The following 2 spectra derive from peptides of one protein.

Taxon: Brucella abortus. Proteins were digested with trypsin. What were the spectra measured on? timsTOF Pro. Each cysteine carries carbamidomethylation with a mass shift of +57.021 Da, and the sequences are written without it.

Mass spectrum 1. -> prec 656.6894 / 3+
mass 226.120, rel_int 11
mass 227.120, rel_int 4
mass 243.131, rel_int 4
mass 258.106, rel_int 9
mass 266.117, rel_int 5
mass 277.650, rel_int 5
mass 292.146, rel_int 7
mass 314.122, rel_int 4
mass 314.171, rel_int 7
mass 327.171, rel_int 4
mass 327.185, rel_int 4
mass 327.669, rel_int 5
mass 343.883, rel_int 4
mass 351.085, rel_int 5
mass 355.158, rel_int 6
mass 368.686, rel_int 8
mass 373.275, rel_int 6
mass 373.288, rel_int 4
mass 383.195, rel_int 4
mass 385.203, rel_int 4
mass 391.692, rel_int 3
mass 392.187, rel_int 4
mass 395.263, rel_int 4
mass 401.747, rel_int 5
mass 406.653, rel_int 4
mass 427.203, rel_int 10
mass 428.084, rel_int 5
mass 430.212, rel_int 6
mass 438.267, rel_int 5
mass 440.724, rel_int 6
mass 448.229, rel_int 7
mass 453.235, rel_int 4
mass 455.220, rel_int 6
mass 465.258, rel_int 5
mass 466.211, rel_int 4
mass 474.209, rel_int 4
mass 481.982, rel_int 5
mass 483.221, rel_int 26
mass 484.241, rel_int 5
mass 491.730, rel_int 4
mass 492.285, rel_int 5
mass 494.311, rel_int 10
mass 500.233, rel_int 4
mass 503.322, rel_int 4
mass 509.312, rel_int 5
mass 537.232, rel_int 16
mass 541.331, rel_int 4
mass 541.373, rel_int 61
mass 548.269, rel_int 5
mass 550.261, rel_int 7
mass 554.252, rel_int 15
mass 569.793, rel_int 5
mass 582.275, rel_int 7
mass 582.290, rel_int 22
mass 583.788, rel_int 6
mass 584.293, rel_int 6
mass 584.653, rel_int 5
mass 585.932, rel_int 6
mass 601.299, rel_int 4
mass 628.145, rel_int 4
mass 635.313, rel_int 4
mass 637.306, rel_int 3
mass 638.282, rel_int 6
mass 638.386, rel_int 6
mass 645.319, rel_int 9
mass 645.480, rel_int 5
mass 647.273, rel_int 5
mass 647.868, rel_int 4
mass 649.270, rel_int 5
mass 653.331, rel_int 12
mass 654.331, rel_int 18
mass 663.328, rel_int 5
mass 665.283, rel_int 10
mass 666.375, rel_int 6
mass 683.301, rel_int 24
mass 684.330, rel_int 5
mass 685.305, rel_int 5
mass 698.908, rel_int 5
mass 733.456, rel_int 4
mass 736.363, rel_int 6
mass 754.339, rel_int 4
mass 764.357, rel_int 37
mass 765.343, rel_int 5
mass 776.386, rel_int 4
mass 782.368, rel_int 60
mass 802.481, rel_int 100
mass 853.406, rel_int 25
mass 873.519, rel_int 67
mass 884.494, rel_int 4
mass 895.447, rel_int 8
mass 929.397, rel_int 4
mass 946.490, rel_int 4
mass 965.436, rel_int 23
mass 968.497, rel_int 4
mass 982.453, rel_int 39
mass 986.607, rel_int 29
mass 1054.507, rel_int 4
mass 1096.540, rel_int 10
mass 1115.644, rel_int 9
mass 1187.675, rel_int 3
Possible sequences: {"EAPQEQVAELAFNPALLK": 0.99}
Peak assignments:
802.481: y7+
873.519: y8+
541.373: y5+
782.368: b7+
982.453: b9+
764.357: b7-H2O+
986.607: y9+
483.221: internal PQEQ
853.406: b8+
683.301: b6+
965.436: b9-NH3+
582.290: internal PQEQV
537.232: b5-H2O+
226.120: internal PQ
665.283: b6-H2O+
1115.644: y10+
314.171: internal AEL
430.212: internal AFNP
373.275: y3+
638.386: y6-NH3+
698.908: y13-NH3++
401.747: y7++
765.343: b7-NH3+
884.494: y16++
395.263: internal PALL

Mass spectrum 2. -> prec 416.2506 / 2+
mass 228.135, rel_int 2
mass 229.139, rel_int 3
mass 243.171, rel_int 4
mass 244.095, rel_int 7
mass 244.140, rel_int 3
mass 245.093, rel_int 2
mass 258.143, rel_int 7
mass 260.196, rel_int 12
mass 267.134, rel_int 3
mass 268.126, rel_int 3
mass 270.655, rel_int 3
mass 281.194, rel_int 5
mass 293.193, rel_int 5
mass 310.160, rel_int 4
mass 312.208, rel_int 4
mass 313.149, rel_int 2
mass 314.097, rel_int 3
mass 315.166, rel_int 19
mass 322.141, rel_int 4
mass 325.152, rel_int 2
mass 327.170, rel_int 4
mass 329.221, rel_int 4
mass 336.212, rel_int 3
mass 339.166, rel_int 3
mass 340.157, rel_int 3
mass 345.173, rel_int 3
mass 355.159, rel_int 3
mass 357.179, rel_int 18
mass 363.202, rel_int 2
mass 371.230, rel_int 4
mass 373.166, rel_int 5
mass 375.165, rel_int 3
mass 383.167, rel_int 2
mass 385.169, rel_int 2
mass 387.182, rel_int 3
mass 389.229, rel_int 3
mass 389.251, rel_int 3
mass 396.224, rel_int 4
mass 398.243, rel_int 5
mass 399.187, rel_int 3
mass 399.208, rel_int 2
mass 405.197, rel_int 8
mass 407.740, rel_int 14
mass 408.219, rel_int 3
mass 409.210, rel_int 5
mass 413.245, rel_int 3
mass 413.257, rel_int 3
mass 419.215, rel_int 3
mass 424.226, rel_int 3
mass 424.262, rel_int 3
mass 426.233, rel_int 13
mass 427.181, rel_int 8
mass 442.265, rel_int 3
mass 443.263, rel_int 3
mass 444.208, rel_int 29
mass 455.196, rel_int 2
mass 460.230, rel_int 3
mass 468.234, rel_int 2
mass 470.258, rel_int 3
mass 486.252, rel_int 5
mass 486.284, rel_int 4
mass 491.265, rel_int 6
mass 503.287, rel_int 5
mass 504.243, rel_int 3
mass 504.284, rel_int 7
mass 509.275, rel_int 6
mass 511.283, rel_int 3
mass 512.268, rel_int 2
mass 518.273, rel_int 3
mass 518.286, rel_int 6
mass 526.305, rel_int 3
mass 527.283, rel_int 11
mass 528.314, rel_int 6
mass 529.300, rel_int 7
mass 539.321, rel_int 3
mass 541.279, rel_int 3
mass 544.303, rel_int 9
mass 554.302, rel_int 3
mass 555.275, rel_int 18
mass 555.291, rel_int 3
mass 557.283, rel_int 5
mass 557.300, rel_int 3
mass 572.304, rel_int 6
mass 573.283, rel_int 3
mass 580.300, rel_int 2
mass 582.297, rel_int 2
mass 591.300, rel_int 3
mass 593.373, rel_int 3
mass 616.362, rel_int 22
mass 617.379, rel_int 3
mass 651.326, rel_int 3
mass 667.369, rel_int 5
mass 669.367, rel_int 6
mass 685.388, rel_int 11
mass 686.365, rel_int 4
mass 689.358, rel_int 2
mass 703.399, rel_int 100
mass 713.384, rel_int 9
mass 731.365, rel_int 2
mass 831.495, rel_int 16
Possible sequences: {"KSLNEIK": 0.99}
Peak assignments:
703.399: y6+
444.208: internal SLNE
616.362: y5+
315.166: internal SLN
357.179: internal LNE
555.275: b5-NH3+
831.495: parent+
407.740: parent-NH3++
426.233: b4-NH3+
260.196: y2+
685.388: b6+
572.304: b5+
503.287: y4+
667.369: b6-H2O+
486.252: y4-NH3+
329.221: b3+
371.230: y3-H2O+
243.171: y2-NH3+
686.365: y6-NH3+
339.166: internal LNE-H2O
470.258: internal LNEI
443.263: b4+
554.302: b5-H2O+

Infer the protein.
DNA-directed RNA polymerase subunit alpha (rpoA, Q57CT2).

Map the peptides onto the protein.
EAPQEQVAELAFNPALLK (238-255), KSLNEIK (298-304).

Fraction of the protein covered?
Coverage: 25 of 337 residues, 7%.